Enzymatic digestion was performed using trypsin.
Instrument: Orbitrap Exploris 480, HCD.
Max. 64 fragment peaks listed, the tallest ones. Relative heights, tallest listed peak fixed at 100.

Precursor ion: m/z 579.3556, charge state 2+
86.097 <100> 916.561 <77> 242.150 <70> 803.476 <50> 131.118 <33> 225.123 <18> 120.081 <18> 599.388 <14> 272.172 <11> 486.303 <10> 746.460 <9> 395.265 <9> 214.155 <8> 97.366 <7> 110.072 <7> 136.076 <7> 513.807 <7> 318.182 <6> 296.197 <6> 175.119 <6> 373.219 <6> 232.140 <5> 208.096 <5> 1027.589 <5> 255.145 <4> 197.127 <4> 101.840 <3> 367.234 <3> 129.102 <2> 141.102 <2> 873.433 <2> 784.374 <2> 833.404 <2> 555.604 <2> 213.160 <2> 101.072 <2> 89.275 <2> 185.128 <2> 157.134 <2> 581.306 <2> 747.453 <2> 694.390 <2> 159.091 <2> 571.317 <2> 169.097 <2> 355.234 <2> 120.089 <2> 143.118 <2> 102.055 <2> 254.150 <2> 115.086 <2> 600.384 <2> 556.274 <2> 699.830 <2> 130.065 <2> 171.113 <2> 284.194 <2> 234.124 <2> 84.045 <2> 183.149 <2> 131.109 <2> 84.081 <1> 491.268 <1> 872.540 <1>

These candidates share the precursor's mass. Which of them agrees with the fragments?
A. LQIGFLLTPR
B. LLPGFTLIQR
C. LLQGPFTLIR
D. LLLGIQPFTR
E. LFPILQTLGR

Candidate A: LQIGFLLTPR. Matching the b and y ions to the spectrum gives 10 for A, 1 for B, 4 for C, 1 for D and 2 for E.

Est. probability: 0.99
Identified fragments: 175.119 y(1); 272.172 y(2); 373.219 y(3); 486.303 y(4); 599.388 y(5); 746.460 y(6); 803.476 y(7); 916.561 y(8); 242.150 b(2); 355.234 b(3); 255.145 y(2)-NH3; 1027.589 y(9)-NH3; 513.807 y(9)-H2O 2+; 225.123 b(2)-NH3; 214.155 a(2); 143.118 internal-IG-CO; 171.113 internal-IG; 318.182 internal-IGF; 84.045 immonium Q-NH3; 86.097 immonium L/I; 101.072 immonium Q; 120.081 immonium F